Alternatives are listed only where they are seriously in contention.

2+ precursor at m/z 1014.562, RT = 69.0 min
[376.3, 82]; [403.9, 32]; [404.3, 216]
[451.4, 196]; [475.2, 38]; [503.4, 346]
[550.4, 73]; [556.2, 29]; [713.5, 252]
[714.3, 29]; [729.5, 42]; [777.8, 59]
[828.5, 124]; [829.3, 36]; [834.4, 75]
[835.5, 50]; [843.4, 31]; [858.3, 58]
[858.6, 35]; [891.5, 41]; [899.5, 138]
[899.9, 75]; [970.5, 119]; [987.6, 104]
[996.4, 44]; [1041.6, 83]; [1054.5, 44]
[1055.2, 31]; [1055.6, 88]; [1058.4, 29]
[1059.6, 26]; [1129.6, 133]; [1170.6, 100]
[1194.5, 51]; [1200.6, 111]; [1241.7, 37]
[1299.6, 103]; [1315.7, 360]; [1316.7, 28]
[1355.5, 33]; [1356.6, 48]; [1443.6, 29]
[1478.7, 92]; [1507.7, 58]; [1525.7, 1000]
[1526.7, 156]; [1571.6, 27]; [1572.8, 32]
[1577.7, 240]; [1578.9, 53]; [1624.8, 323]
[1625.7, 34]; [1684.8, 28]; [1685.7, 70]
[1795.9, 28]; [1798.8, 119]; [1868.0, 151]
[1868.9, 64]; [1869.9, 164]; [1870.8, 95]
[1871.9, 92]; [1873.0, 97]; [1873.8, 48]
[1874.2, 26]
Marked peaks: 451.4 -> y1+ | 550.4 -> y2+ | 713.5 -> y3+ | 828.5 -> y4+ | 899.5 -> y5+ | 970.5 -> y6+ | 1041.6 -> y7+ | 1170.6 -> y8+ | 1299.6 -> y9+ | 1525.7 -> y11+ | 1624.8 -> y12+ | 404.3 -> b1+ | 503.4 -> b2+ | 729.5 -> b4+ | 858.6 -> b5+ | 987.6 -> b6+ | 1129.6 -> b8+ | 1200.6 -> b9+ | 1315.7 -> b10+ | 1478.7 -> b11+ | 1577.7 -> b12+ | 1507.7 -> y11-H2O+ | 376.3 -> a1+ | 475.2 -> a2+ | 829.3 -> y4+ M+1 | 1316.7 -> b10+ M+1 | 1526.7 -> y11+ M+1 | 1578.9 -> b12+ M+1 | 1625.7 -> y12+ M+1
Proposed peptide: [+304.2071]-VVPEEEAAADYVK[+304.2071]
Match probability: 0.99
Alternatives: none
Monoisotopic mass: 2027.1072 Da
Bonds covered: 11 of 12
From protein: Dihydroorotate dehydrogenase (quinone) (pyrD, A0A291Q438)
Taxon: Streptomyces formicae
Order taken from the database: P3-E4

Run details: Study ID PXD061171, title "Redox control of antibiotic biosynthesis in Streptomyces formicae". Origin (species): Streptomyces formicae. Experimental condition: material: whole-cell biomass; medium: SFM agar; time: 5 days growth. The enzyme used for digestion was trypsin. Fragmentation was carried out by CID, with Orbitrap Eclipse as the instrument. Fragment tolerance: 0.5 m/z.